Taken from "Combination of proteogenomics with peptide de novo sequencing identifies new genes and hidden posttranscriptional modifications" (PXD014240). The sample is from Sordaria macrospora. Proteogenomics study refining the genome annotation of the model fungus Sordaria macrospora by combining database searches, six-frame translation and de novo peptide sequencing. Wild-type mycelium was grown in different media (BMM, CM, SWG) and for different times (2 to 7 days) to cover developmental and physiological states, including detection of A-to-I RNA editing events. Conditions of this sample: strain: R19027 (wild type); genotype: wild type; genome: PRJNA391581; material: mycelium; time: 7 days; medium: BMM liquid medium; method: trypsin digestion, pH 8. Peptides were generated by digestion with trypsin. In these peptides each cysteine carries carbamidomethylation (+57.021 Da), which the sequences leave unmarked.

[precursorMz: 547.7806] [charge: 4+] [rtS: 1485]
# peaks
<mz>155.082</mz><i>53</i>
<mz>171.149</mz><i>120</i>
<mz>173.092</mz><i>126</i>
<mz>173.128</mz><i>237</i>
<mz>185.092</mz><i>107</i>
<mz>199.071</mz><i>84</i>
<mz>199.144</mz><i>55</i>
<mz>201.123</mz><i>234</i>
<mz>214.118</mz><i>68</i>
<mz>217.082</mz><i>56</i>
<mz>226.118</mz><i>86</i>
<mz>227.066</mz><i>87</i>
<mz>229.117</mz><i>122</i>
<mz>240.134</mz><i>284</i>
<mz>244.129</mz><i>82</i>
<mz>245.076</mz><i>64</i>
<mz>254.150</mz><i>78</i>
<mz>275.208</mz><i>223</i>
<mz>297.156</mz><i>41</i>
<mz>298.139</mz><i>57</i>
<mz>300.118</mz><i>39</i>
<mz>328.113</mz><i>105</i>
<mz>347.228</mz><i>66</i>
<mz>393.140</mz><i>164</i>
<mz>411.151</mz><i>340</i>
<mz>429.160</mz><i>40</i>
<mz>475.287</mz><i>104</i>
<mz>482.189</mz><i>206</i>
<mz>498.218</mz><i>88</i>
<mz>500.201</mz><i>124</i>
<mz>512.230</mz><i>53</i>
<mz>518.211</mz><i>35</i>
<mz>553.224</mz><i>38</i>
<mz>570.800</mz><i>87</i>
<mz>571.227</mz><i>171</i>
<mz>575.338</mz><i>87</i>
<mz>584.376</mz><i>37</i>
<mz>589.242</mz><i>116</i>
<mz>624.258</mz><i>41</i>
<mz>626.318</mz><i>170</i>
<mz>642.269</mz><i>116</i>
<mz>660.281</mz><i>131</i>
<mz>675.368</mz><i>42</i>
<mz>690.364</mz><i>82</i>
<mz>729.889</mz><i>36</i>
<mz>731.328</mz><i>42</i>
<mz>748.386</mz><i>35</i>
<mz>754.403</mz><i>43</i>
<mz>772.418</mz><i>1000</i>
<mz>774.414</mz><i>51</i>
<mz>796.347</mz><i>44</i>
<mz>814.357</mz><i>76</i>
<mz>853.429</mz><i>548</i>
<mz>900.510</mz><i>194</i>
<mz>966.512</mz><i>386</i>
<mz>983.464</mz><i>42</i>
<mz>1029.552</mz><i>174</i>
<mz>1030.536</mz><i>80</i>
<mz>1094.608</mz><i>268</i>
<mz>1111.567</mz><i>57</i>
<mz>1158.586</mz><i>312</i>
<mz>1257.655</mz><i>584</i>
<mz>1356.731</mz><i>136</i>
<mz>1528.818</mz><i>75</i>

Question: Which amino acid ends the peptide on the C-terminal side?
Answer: The residue is lysine (K).

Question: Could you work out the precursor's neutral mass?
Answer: Subtract 1.00728 from the m/z and multiply the result by 4: 2187.093 Da.

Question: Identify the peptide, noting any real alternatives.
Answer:
- EDTTAAAATVVEEKPAEAEKK	secure, 99%

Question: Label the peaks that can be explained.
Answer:
- 275.208: y2
- 475.287: y4
- 675.368: y6
- 772.418: y7
- 900.510: y8
- 1029.552: y9
- 1158.586: y10
- 1257.655: y11
- 1356.731: y12
- 1528.818: y14
- 245.076: b2
- 518.211: b5
- 589.242: b6
- 660.281: b7
- 731.328: b8
- 754.403: y7-H2O
- 570.800: y10-H2O++
- 227.066: b2-H2O
- 328.113: b3-H2O
- 429.160: b4-H2O
- 500.201: b5-H2O
- 571.227: b6-H2O
- 642.269: b7-H2O
- 814.357: b9-H2O
- 217.082: a2
- 155.082: internal-TA-H2O
- 171.149: internal-VV-CO
- 173.092: internal-TA
- 173.128: internal-TV-CO
- 199.144: internal-VV
- 201.123: internal-TV
- 214.118: internal-AAA
- 226.118: internal-TAA-H2O
- 229.117: internal-VE
- 244.129: internal-TAA
- 298.139: internal-PAE
- 498.218: internal-PAEAE
Further peaks fit a co-eluting peptide: KLYDIDTVK (2+), giving y3 347.228, y5 575.338, y6 690.364, b6 748.386, y7 853.429, y8 966.512